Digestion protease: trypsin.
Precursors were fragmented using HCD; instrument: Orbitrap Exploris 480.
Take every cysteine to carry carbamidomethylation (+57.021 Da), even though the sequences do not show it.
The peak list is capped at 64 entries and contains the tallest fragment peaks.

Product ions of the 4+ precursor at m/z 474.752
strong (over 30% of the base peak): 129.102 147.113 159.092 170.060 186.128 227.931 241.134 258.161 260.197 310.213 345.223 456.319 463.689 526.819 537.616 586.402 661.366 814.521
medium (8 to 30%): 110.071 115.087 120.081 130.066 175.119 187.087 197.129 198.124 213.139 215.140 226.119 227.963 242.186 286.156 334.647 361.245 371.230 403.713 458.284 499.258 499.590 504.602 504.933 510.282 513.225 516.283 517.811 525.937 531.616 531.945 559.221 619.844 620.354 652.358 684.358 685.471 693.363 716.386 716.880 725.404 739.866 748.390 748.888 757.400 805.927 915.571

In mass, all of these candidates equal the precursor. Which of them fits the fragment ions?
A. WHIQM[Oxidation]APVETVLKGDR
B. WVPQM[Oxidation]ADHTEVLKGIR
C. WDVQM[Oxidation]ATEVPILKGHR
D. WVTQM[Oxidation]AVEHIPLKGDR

Pick B, WVPQM[Oxidation]ADHTEVLKGIR. Matching the b and y ions to the spectrum gives 2 for A, 14 for B, 1 for C and 5 for D.

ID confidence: 99%
Assignments:
175.12 y1
345.22 y3
586.40 y5
685.47 y6
814.52 y7
915.57 y8
458.28 y8++
526.82 y9++
619.84 y11++
693.36 y12++
757.40 y13++
805.93 y14++
537.62 y14+++
286.16 b2
517.81 y9-H2O++
661.37 y12-CH4SO++
684.36 y12-H2O++
748.39 y13-H2O++
748.89 y13-NH3++
258.16 a2
559.22 internal PQM[Oxidation]AD
110.07 H immonium
159.09 W immonium